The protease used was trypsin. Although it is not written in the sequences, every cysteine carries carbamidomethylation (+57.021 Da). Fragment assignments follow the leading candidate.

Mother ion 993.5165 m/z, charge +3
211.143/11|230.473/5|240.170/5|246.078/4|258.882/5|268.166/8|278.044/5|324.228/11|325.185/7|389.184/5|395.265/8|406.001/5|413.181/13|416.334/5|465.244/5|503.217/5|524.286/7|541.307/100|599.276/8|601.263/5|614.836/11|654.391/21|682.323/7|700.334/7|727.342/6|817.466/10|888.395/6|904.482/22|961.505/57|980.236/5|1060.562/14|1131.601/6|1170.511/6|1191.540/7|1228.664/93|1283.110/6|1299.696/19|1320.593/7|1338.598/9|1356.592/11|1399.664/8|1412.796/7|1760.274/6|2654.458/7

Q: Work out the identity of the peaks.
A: 541.307 -> y5; 654.391 -> y6 +L; 817.466 -> y7 +Y; 904.482 -> y8 +S; 961.505 -> y9 +G; 1060.562 -> y10 +V; 1131.601 -> y11 +A; 1228.664 -> y12 +P; 614.836 -> y12^2; 1299.696 -> y13 +A; 1412.796 -> y14 +L; 599.276 -> b5; 700.334 -> b6 +T; 888.395 -> b8 +ST; 1356.592 -> b12; 524.286 -> y5-NH3; 682.323 -> b6-H2O; 1191.540 -> b11-H2O; 1338.598 -> b12-H2O; 211.143 -> internal PI; 268.166 -> internal PAV; 324.228 -> internal PIL; 325.185 -> internal PAVG; 395.265 -> internal PILA; 413.181 -> internal PWE; 601.263 -> internal PWETS

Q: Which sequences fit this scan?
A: VSPWETSTSSFFPILAPAVGSYLPPTAR (secure)

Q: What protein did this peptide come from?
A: Protein mono-ADP-ribosyltransferase PARP4 (PARP4, Q9UKK3), residues 1305 to 1332.

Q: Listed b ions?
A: b5, b6, b8 and b12.